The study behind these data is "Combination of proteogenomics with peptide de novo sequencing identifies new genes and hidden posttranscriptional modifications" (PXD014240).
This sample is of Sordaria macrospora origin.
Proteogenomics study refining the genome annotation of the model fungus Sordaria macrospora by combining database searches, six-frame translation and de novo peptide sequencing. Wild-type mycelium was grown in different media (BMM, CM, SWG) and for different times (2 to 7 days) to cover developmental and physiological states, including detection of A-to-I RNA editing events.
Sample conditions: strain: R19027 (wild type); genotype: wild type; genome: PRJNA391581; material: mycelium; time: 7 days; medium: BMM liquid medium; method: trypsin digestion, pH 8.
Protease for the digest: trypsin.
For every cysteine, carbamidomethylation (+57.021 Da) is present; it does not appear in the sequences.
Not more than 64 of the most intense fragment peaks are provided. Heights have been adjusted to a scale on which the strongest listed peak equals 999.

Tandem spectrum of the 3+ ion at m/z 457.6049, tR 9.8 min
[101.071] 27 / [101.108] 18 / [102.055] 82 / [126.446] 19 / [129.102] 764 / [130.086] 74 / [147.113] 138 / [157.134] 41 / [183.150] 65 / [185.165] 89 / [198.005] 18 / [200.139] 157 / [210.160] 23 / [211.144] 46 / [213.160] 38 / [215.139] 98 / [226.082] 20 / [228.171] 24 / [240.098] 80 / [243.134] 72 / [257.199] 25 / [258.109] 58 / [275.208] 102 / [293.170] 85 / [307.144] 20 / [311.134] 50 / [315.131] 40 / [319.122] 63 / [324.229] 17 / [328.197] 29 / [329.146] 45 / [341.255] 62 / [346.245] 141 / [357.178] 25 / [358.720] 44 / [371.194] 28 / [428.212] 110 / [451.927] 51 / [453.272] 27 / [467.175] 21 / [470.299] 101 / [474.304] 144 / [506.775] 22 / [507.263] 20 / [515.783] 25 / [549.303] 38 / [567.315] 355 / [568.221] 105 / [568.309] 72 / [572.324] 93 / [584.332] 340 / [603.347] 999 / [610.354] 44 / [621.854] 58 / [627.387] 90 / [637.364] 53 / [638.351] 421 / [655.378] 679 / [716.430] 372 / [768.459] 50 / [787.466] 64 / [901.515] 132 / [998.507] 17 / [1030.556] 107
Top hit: KVIENAIEQAKK [0.99]
Precursor mass error: -0.0 ppm
Share of listed intensity explained: 88%
Bond coverage: 11 of 11
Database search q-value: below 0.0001
Source protein: K Homology domain-containing protein (SMACR_06322, A0A8S9A2Y0)
Location: 1193-1204
Assigned peaks:
* 147.11 = y1
* 275.21 = y2
* 346.25 = y3
* 474.30 = y4
* 603.35 = y5
* 716.43 = y6
* 358.72 = y6++
* 787.47 = y7
* 901.52 = y8
* 1030.56 = y9
* 515.78 = y9++
* 572.32 = y10++
* 621.85 = y11++
* 228.17 = b2
* 341.26 = b3
* 470.30 = b4
* 655.38 = b6
* 328.20 = b6++
* 768.46 = b7
* 129.10 = y1-H2O
* 130.09 = y1-NH3
* 257.20 = y2-H2O
* 293.17 = y5-H2O++
* 506.78 = y9-H2O++
* 507.26 = y9-NH3++
* 210.16 = b2-H2O
* 211.14 = b2-NH3
* 324.23 = b3-NH3
* 453.27 = b4-NH3
* 567.32 = b5-NH3
* 637.36 = b6-H2O
* 638.35 = b6-NH3
* 101.11 = a1
* 627.39 = a6
* 451.93 = prec-NH3+++
* 185.17 = int VI-CO
* 200.14 = int AK
* 213.16 = int VI
* 215.14 = int IE-CO
* 240.10 = int EQ-H2O
* 243.13 = int IE
* 258.11 = int EQ
* 311.13 = int EQA-H2O
* 315.13 = int ENA
* 329.15 = int EQA
* 357.18 = int IEN
* 371.19 = int IEQ
* 428.21 = int IENA
* 101.07 = imm Q
* 102.06 = imm E